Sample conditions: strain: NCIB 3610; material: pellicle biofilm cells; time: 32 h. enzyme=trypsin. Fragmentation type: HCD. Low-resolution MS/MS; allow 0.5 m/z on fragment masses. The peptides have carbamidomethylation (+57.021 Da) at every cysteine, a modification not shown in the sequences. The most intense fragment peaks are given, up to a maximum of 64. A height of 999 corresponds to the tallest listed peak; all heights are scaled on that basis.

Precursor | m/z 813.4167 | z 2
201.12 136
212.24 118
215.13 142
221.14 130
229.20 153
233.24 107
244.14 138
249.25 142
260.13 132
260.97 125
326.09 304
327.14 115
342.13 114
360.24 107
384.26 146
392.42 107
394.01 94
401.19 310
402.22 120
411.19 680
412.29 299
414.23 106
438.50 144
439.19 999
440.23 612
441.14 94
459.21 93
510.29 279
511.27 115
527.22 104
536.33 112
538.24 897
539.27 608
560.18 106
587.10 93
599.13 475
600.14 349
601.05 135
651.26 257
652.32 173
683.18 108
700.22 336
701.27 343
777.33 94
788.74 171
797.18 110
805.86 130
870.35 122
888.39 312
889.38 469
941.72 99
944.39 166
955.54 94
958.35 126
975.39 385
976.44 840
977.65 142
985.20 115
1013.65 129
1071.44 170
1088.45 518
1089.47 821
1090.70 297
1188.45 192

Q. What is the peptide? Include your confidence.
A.
- (pyro)-QVDLVLSGMTPTPER	0.99

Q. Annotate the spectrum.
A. 326.09 b3, 401.19 y3, 411.19 a4, 439.19 b4, 510.29 a5, 538.24 b5, 599.13 y5, 651.26 b6, 700.22 y6, 777.33 b8-H2O, 870.35 y8-H2O, 888.39 y8, 958.35 y9-NH3, 975.39 y9, 1071.44 y10-NH3, 1088.45 y10